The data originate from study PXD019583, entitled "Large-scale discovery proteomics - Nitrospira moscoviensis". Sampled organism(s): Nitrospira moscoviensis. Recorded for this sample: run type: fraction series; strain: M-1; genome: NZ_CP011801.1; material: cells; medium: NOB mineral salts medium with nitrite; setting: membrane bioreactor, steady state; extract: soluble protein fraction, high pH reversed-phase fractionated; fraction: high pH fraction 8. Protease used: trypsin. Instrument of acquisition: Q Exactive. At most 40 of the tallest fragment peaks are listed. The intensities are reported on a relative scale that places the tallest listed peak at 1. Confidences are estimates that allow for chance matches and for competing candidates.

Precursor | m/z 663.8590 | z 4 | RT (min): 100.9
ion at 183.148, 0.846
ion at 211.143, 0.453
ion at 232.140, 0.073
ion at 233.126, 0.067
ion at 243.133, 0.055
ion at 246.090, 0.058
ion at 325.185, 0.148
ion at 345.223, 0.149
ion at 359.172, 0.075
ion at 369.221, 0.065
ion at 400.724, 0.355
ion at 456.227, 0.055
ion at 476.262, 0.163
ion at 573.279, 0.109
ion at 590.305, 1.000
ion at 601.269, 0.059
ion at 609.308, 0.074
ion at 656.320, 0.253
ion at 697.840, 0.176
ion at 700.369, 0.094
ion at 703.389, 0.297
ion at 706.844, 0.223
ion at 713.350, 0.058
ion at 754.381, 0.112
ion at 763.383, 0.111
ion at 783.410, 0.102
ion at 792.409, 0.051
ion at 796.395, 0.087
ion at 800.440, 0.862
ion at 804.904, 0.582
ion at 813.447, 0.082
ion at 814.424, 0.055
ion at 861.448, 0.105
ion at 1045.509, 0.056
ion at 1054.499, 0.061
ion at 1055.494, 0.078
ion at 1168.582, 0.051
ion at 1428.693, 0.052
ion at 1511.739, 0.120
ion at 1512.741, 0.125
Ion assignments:
183.148,a2
211.143,b2
232.140,y2
246.090,NM internal
325.185,PIN internal
345.223,y3
359.172,INM internal
400.724,y7++
456.227,PINM internal
476.262,y4
573.279,y5-NH3
590.305,y5
700.369,b7
703.389,y6
754.381,b14-H2O++
763.383,b14++
783.410,y7-NH3
800.440,y7
813.447,b8
861.448,b16-H2O++
Proposed peptide: IPPYGTALLMTHETLTIPINMIGR
Reliability: 0.90
Mods: none; Precursor mass error: -4.1 ppm; Bonds covered: 10 of 23; Protein match: Putative dCTP deaminase (NITMOv2_3786, A0A0K2GHR9); Species: Nitrospira moscoviensis; Order not fixed by the main ion series: I1-P2, P3-A7, L9-T14, L15-I17, G23-R24